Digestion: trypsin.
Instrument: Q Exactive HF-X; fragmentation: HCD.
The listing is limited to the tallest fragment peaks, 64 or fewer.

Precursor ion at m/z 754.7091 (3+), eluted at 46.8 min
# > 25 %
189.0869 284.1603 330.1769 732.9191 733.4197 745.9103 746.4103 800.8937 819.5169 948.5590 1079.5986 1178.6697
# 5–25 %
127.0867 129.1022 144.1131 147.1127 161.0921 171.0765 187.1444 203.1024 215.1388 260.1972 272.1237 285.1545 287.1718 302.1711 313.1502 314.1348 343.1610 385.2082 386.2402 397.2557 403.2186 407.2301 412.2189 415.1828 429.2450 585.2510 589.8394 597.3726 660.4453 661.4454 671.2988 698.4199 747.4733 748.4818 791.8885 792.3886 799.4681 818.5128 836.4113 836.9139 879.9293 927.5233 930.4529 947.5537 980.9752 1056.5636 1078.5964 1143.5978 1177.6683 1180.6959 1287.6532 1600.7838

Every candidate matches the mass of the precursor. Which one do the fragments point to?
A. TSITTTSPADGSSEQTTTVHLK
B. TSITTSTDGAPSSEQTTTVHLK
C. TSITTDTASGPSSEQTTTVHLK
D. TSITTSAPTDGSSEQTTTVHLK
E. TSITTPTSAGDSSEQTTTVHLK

Answer: D, TSITTSAPTDGSSEQTTTVHLK. Looking at matched b and y ions, we get 16 for A, 16 for B, 15 for C, 19 for D and 15 for E.

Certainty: 99%
Annotated peaks:
  129.10 y1-H2O
  147.11 y1
  161.09 a2
  171.08 b2-H2O
  189.09 b2
  260.20 y2
  284.16 b3-H2O
  302.17 b3
  314.13 int(PTD)
  385.21 b4-H2O
  397.26 y3
  403.22 b4
  597.37 y5
  698.42 y6
  791.89 y15-H2O(2+)
  792.39 y15-NH3(2+)
  799.47 y7
  800.89 y15(2+)
  836.41 y16(2+)
  836.91 y16(2+)+i
  879.93 y17(2+)
  927.52 y8
  930.45 y18(2+)
  980.98 y19(2+)
  1056.56 y9
  1143.60 y10
  1287.65 y12
  1600.78 y15